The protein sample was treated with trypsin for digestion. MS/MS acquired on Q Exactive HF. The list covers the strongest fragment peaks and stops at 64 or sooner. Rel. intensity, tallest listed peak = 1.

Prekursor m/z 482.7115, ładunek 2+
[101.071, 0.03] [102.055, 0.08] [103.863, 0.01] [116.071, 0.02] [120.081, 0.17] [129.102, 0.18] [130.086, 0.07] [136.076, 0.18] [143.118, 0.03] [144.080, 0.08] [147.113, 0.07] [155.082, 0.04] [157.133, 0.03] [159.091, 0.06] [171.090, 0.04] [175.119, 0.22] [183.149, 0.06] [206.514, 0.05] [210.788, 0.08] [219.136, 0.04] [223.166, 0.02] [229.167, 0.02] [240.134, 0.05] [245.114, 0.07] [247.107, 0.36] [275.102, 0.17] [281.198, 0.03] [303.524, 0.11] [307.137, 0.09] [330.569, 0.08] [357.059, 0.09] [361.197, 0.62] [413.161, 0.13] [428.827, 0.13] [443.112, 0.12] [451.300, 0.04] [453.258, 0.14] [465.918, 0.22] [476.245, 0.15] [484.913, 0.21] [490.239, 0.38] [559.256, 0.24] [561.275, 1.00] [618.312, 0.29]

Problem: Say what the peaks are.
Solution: 175.119 -> y1; 361.197 -> y2; 490.239 -> y3; 561.275 -> y4; 275.102 -> b2; 247.107 -> a2; 101.071 -> immonium Q; 102.055 -> immonium E; 136.076 -> immonium Y; 159.091 -> immonium W

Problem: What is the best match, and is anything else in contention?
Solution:
1. (pyro)-QYEAEWR	secure

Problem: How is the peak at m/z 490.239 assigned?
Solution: The signal at m/z 490.239 is annotated y3: the last 3 residues (EWR), charge 1+.

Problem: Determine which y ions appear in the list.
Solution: y1, y2, y3 and y4.